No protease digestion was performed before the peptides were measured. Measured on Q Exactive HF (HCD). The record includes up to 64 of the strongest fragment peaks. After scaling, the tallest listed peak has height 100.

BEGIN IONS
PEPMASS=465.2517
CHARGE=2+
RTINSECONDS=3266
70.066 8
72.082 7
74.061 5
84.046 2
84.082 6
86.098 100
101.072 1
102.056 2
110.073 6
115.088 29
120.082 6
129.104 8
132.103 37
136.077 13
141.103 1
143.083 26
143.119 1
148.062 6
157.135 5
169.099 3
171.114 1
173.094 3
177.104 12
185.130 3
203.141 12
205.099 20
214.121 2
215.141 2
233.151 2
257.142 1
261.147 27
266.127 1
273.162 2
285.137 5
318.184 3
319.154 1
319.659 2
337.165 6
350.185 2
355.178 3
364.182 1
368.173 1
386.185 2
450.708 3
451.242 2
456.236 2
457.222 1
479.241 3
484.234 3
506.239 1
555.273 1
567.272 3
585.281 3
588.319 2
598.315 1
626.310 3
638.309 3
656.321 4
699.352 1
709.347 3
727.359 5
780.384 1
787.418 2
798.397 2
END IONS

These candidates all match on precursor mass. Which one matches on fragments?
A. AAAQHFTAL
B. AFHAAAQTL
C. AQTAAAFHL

A fits best. b and y ions matched in the spectrum: 11 for A, 4 for B and 2 for C.

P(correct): 99%
Fragment ions: 132.10 [y_1], 203.14 [y_2], 588.32 [y_5], 787.42 [y_7], 143.08 [b_2], 214.12 [b_3], 479.24 [b_5], 626.31 [b_6], 727.36 [b_7], 364.18 [b_7++], 798.40 [b_8], 185.13 [y_2-H2O], 699.35 [y_6-NH3], 709.35 [b_7-H2O], 355.18 [b_7-H2O++], 780.38 [b_8-H2O], 115.09 [a_2], 451.24 [a_5], 598.32 [a_6], 173.09 [int(TA)], 257.14 [int(HF-CO)], 266.13 [int(QH)], 285.14 [int(HF)], 337.17 [int(AQH)], 368.17 [int(HFT-H2O)], 386.19 [int(HFT)], 457.22 [int(HFTA)], 484.23 [int(AQHF)], 74.06 [imm(T)], 84.05 [imm(Q-NH3)], 86.10 [imm(L/I)], 101.07 [imm(Q)], 110.07 [imm(H)], 120.08 [imm(F)]